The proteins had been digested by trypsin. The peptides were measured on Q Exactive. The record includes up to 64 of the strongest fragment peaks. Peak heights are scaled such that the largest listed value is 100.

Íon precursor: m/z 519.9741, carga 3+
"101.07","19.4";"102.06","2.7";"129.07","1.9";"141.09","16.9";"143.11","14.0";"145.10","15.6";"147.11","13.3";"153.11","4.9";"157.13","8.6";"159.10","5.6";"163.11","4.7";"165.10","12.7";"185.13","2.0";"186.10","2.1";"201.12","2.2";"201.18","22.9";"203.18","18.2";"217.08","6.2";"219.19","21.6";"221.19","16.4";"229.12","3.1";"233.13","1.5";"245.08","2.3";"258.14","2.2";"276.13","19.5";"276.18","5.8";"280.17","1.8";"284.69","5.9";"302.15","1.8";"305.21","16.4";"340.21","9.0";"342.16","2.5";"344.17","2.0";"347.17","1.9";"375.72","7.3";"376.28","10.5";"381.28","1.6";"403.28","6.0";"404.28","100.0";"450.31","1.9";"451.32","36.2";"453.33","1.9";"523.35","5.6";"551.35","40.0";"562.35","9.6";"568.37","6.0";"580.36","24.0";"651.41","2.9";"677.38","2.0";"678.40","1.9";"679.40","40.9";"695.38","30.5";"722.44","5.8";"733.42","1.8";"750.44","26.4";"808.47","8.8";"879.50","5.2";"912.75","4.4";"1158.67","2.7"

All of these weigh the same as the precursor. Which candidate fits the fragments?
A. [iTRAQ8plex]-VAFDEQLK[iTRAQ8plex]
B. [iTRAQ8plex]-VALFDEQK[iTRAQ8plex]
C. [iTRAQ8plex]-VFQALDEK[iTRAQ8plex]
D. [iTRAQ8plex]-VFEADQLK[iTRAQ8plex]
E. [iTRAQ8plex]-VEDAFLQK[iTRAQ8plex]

Choice C, [iTRAQ8plex]-VFQALDEK[iTRAQ8plex]. Matched b and y ions stand at 2 for A, 2 for B, 9 for C, 3 for D and 2 for E.

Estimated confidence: secure, 99%
Peak labels: 101.07 = imm. Q; 102.06 = imm. E; 157.13 = internal-AL-CO; 185.13 = internal-AL; 201.12 = internal-LD-CO; 217.08 = internal-DE-CO; 229.12 = internal-LD; 245.08 = internal-DE; 276.13 = internal-FQ; 305.21 = whole tag; 347.17 = internal-FQA; 376.28 = a1; 404.28 = b1; 451.32 = y1; 523.35 = a2; 551.35 = b2; 562.35 = y2-H2O; 580.36 = y2; 651.41 = a3; 677.38 = y3-H2O; 679.40 = b3; 695.38 = y3; 750.44 = b4; 808.47 = y4; 879.50 = y5